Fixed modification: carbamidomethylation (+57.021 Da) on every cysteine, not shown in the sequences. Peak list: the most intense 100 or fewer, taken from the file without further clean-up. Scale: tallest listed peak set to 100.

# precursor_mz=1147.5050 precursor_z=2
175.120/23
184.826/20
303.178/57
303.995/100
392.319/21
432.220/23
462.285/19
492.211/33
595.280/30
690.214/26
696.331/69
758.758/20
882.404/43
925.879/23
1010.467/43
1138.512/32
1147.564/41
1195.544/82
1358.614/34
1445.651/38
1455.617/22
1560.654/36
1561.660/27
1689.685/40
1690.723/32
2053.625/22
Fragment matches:
175.120: y1 +R
303.178: y2 +Q
432.220: y3 +E
595.280: y4 +Y
696.331: y5 +T
882.404: y6 +W
1010.467: y7 +Q
1138.512: y8 +Q
1195.544: y9 +G
1358.614: y10 +Y
1445.651: y11 +S
1560.654: y12 +D
1689.685: y13 +E
492.211: b4
1561.660: y12 13C
Top hit: YVNDLEDSYGQQWTYEQR (prob. 99%)
PTMs: none | Molecular formula: C101H140N26O36 | Precursor error: +1.3 ppm | Share of listed intensity explained: 64% | Bond coverage: 14 of 17 | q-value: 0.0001 | Order not fixed by the main ion series: Y1-D4

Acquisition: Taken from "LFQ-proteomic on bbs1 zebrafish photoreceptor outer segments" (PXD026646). Organism of origin: Danio rerio. Experimental condition: material: photoreceptor outer segments (retina); genotype: bbs1 knockout; time: adult, 5 months; extract: sucrose gradient enriched outer segments. The peptides come from proteins digested with trypsin. Run on Q Exactive HF, fragmented with HCD.